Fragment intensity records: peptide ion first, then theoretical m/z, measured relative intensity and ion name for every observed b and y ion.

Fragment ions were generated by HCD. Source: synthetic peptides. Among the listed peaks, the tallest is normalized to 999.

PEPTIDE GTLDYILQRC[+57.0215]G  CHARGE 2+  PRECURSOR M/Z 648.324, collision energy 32
[159.076, 112] b2
[236.070, 73] y2
[272.160, 23] b3
[317.160, 4] y5^2
[373.703, 7] y6^2
[387.187, 128] b4
[392.171, 300] y3
[520.230, 431] y4
[550.251, 98] b5
[633.314, 999] y5
[663.335, 37] b6
[746.398, 640] y6
[776.419, 8] b7
[909.461, 489] y7
[1024.488, 471] y8
[1060.579, 31] b9
[1137.572, 75] y9

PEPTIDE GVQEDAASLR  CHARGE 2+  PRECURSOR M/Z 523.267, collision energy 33
[157.097, 288] b2
[175.119, 236] y1
[259.158, 6] y5^2
[285.156, 160] b3
[288.203, 96] y2
[316.672, 18] y6^2
[375.235, 415] y3
[414.198, 26] b4
[445.222, 40] y8^2
[446.272, 568] y4
[517.309, 714] y5
[632.336, 872] y6
[761.379, 999] y7
[871.416, 69] b9
[889.437, 519] y8

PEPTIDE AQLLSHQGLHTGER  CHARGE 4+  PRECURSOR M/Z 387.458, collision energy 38
[175.119, 999] y1
[200.103, 343] b2
[300.148, 253] y5^2
[361.183, 398] y3
[374.520, 94] y10^3
[462.231, 842] y4
[517.760, 179] y9^2
[561.276, 112] y10^2
[599.290, 428] y5
[712.374, 109] y6
[769.395, 820] y7
[897.454, 588] y8

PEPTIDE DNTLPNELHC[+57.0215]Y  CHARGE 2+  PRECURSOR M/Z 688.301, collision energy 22
[182.081, 5] y1
[230.077, 95] b2
[331.125, 324] b3
[342.112, 15] y2
[444.209, 157] b4
[466.700, 76] y7^2
[479.171, 43] y3
[523.242, 29] y8^2
[541.262, 2] b5
[573.766, 12] y9^2
[592.255, 26] y4
[597.764, 2] b10^2
[630.788, 4] y10^2
[655.305, 3] b6
[721.297, 13] y5
[784.347, 6] b7
[835.340, 19] y6
[897.431, 3] b8
[932.393, 999] y7
[1034.490, 5] b9
[1045.477, 78] y8
[1146.525, 34] y9

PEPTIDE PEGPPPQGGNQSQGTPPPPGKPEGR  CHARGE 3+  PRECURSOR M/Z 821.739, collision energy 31
[175.119, 11] y1
[227.103, 102] b2
[232.140, 97] y2
[284.124, 124] b3
[370.706, 120] y7^2
[381.177, 59] b4
[419.233, 491] y8^2
[458.236, 148] y4
[467.759, 448] y9^2
[478.230, 100] b5
[516.285, 999] y10^2
[566.809, 12] y11^2
[575.282, 17] b6
[586.331, 20] y5
[643.352, 27] y6
[659.349, 11] y13^2
[703.341, 163] b7
[740.405, 206] y7
[760.362, 56] b8
[817.384, 29] b9
[837.458, 445] y8
[852.427, 13] y17^2
[880.937, 15] y18^2
[931.427, 48] b10
[934.510, 447] y9
[944.967, 9] y19^2
[993.493, 65] y20^2
[1031.563, 768] y10
[1042.019, 133] y21^2
[1059.485, 69] b11
[1090.546, 43] y22^2
[1119.057, 72] y23^2
[1146.517, 41] b12
[1183.578, 16] y24^2
[1189.632, 90] y12
[1274.576, 24] b13
[1317.691, 11] y13
[1331.597, 20] b14
[1432.645, 95] b15